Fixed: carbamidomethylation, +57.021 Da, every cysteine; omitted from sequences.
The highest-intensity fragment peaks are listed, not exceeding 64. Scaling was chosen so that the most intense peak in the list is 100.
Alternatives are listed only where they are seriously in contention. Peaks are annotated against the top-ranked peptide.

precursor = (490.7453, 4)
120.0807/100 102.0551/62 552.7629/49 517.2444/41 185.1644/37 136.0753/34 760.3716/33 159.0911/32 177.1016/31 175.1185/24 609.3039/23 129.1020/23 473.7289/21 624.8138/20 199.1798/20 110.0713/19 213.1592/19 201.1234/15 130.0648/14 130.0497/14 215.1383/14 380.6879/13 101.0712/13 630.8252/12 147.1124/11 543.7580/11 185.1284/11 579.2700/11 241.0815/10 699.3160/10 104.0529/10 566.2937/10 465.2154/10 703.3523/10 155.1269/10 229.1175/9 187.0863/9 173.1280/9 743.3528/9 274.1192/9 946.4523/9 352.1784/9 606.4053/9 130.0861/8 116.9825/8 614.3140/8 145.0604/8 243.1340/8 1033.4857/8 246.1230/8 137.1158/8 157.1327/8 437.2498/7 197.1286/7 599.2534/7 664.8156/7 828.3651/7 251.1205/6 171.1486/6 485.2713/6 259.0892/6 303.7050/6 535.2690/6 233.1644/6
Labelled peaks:
- 175.1185: y1
- 437.2498: y3
- 566.2937: y4
- 703.3523: y5
- 352.1784: y5^2
- 760.3716: y6
- 380.6879: y6^2
- 946.4523: y7
- 473.7289: y7^2
- 1033.4857: y8
- 517.2444: y8^2
- 552.7629: y9^2
- 609.3039: y10^2
- 213.1592: b2
- 485.2713: b5
- 614.3140: b6
- 743.3528: b7
- 465.2154: y7-NH3^2
- 543.7580: y9-H2O^2
- 664.8156: y11-H2O^2
- 185.1644: a2
- 145.0604: GS internal
- 157.1327: LA-CO internal
- 185.1284: LA internal
- 215.1383: EL-CO internal
- 243.1340: EL internal
- 246.1230: SW-CO internal
- 274.1192: SW internal
- 101.0712: Imm-Q
- 102.0551: Imm-E
- 110.0713: Imm-H
- 136.0753: Imm-Y
- 159.0911: Imm-W
Candidate: LVGSQEELASWGHEYVR, 0.99
Modifications: none
Cleavages seen: 12 of 16
Protein match: 26S proteasome non-ATPase regulatory subunit 2 (PSMD2, Q13200)
Protein positions: 144-160
Neutral mass: 1958.952 Da

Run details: Derived from Homo sapiens. Recorded for this sample: material: breast tumour tissue (FFPE) spiked with super-SILAC mix. Protease used: trypsin. Ions fragmented via HCD.